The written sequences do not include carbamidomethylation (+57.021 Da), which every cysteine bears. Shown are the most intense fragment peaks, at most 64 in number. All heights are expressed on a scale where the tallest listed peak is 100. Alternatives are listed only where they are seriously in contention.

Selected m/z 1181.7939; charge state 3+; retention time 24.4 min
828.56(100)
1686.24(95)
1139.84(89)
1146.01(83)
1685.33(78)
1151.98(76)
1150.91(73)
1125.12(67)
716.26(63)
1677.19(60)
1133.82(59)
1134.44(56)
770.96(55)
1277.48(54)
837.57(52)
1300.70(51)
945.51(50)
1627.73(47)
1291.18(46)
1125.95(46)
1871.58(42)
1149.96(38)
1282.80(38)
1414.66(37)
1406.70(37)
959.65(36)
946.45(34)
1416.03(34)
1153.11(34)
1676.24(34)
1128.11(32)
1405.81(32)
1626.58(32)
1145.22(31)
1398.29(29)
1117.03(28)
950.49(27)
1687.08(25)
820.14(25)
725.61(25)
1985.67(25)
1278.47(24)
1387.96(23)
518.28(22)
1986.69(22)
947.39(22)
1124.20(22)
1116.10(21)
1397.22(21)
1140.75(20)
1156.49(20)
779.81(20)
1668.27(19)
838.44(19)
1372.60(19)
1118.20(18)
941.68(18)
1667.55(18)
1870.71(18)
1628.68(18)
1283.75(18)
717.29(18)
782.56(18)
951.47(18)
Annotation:
779.81	y12(2+)
837.57	y13(2+) +D
959.65	y15(2+) +ED
1133.82	y18(2+) +FSD
1414.66	y23(2+)
716.26	b6
945.51	b8 +ND
1277.48	b11 +CGD
1626.58	b14 +FSD
1870.71	b16 +ED
1985.67	b17 +D
1372.60	b23(2+)
1627.73	b27(2+)
1685.33	b28(2+) +D
950.49	y15-H2O(2+)
1676.24	b28-H2O(2+)
717.29	b6+i
946.45	b8+i
1278.47	b11+i
1986.69	b17+i
Possible peptides: {"LRCNGDNDCGDFSDEDDCESEPRPPCRDR": 0.90}
Elemental formula: C135H207N47O58S4 | Calculated monoisotopic mass: 3542.3576 Da | Precursor mass error: +0.6 ppm | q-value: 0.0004 | Protein: Complement component C9 (C9, P02748) | Taxon: Homo sapiens | Observed mass: 3542.360 Da

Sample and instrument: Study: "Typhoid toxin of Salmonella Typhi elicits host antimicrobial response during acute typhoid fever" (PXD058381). Derived from Homo sapiens. Conditions of this sample: material: blood plasma, immunodepleted of 14 abundant proteins. The digestion used trypsin. Acquisition details: instrument LTQ Orbitrap Elite, fragmentation CID. MS2 resolution: low (0.5 m/z tolerance).